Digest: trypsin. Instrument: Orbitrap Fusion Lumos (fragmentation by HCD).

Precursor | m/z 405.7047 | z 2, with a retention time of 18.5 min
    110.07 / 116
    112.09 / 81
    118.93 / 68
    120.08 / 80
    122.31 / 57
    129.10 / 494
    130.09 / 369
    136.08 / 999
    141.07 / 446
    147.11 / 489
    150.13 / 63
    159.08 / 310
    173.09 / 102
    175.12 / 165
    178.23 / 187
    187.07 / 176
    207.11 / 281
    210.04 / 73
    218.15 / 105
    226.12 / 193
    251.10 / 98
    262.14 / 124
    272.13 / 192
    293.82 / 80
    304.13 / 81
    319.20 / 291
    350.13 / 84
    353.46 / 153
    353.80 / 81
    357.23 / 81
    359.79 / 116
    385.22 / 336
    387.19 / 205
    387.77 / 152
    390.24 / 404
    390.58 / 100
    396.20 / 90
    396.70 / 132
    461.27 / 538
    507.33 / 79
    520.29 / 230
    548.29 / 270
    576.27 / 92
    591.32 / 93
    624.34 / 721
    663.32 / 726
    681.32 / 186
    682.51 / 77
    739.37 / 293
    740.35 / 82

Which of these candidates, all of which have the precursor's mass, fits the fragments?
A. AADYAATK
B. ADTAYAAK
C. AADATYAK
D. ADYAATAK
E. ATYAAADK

Answer: D

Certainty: high
Ions assigned: 136.08 = immonium Y, 624.34 = y6, 461.27 = y5, 129.10 = y1-H2O, 147.11 = y1, 390.24 = y4, 130.09 = y1-NH3, 159.08 = a2, 739.37 = y7, 319.20 = y3, 187.07 = b2, 396.70 = prec-H2O 2+, 218.15 = y2, 173.09 = AT internal, 350.13 = b3